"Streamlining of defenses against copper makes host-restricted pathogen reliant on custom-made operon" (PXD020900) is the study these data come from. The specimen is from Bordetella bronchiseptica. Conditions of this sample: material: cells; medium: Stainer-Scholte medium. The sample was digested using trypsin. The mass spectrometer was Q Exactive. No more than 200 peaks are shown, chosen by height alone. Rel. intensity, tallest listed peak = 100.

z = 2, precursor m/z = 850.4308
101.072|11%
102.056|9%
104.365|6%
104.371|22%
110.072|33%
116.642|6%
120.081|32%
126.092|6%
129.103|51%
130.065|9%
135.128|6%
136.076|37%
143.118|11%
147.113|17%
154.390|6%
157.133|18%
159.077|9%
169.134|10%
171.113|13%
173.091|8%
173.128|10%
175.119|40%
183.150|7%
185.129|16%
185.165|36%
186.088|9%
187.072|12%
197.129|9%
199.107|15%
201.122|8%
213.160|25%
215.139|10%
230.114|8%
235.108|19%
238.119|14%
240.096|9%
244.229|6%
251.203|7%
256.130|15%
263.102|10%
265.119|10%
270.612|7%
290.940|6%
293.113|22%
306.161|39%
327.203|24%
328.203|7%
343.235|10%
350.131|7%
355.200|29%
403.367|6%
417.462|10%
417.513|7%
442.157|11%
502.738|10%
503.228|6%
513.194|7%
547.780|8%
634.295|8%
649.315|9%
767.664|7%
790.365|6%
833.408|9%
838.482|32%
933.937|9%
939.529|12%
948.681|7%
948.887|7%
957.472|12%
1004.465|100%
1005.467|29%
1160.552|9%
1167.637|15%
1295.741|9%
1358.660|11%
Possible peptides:
* VLEPTGVPC(pam)VAAADMR 35%
Measured neutral mass: 1698.847 Da
What each peak is: {"1004.465": "y9", "175.119": "y1", "306.161": "y2", "185.165": "a2", "355.200": "internal PTGV", "1005.467": "y9 13C", "213.160": "b2", "256.130": "internal PTG", "238.119": "internal PTG-H2O", "1358.660": "y13", "502.738": "y9^2", "1160.552": "y11", "102.056": "E immonium", "634.295": "y6"}